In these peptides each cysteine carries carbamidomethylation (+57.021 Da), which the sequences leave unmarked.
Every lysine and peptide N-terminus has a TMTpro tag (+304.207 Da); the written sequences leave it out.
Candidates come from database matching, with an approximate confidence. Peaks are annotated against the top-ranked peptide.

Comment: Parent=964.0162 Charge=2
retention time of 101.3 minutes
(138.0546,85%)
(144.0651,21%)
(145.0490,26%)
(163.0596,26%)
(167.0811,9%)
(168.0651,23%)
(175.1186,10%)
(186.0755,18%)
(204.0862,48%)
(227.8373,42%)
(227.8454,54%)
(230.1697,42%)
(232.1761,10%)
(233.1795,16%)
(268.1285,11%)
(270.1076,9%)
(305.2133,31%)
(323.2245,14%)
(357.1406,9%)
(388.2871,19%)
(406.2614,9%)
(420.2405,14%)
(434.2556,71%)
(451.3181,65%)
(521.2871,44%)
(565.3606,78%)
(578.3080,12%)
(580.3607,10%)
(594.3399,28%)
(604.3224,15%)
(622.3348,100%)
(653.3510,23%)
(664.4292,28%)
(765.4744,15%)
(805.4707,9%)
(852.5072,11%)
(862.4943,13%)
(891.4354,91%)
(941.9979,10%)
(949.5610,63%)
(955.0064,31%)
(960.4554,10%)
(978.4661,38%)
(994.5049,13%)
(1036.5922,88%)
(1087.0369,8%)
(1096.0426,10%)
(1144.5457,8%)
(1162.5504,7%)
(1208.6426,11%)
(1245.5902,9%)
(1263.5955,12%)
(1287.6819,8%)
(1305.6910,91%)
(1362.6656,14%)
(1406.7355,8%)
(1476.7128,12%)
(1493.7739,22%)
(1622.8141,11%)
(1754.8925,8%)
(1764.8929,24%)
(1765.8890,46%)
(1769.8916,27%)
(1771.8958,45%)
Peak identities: 270.1076 [int. PGD]; 305.2133 [intact tag]; 357.1406 [int. PGDS]; 406.2614 [a1+]; 434.2556 [b1+]; 451.3181 [y1+]; 521.2871 [b2+]; 565.3606 [y2+]; 594.3399 [a3+]; 604.3224 [b3-H2O+]; 622.3348 [b3+]; 653.3510 [y10++]; 664.4292 [y3+]; 765.4744 [y4+]; 852.5072 [y5+]; 891.4354 [b6+]; 949.5610 [y6+]; 955.0064 [p-H2O++]; 960.4554 [b7-H2O+]; 978.4661 [b7+]; 1036.5922 [y7+]; 1144.5457 [b9-H2O+]; 1162.5504 [b9+]; 1208.6426 [y9+]; 1245.5902 [b10-H2O+]; 1263.5955 [b10+]; 1287.6819 [y10-H2O+]; 1305.6910 [y10+]; 1362.6656 [b11+]; 1406.7355 [y11+]; 1476.7128 [b12+]; 1493.7739 [y12+]
ID: ESTPGDSPSTVNK 0.99
PTMs: only the fixed ones
Calculated mass: 1926.0191 Da
Bonds covered: 11 of 12
Protein: Ubiquitin-associated protein 2 (UBAP2, Q5T6F2)
Protein positions: 467-479
Species: Homo sapiens
Stretches of unproven order: G5-D6

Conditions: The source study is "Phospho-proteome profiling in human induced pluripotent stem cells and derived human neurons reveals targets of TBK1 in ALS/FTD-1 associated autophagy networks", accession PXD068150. The sample material stems from Homo sapiens. Recorded for this sample: method: TMTpro 18-plex, Orbitrap HCD MS2. Proteolysis was carried out with trypsin. Fragmented using HCD.